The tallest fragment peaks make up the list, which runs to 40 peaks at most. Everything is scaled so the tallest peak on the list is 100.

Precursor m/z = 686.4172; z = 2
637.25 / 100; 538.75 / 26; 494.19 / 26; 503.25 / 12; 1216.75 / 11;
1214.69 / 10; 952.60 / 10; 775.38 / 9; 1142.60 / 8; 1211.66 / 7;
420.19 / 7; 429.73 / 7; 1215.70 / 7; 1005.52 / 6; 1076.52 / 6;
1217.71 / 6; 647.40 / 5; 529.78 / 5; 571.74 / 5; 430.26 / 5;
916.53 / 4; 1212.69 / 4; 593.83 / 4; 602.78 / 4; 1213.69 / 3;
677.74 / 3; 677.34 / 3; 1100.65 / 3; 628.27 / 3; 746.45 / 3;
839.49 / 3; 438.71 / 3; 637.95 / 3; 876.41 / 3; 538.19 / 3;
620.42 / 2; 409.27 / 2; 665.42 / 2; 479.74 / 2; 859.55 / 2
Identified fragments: y(9) at 839.49, y(10) +L at 952.60, b(5) at 746.45, b(6) +L at 859.55, b(9) +VAA at 1100.65, a(4) at 647.40
Possible identities: {"(tmtpro)-DLAAALVAAPR": "90%"}
Error: -0.6 ppm
Backbone bonds with an ion: 5 of 10
Protein match: Enoyl-CoA hydratase (KY5_1755c, A0A291Q5L4)
Taxon: Streptomyces formicae
Measured neutral mass: 1370.820 Da

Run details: This one is from Streptomyces formicae. For digestion, trypsin was used. Which instrument and fragmentation? Orbitrap Eclipse and CID. MS2 resolution: low (0.5 m/z tolerance).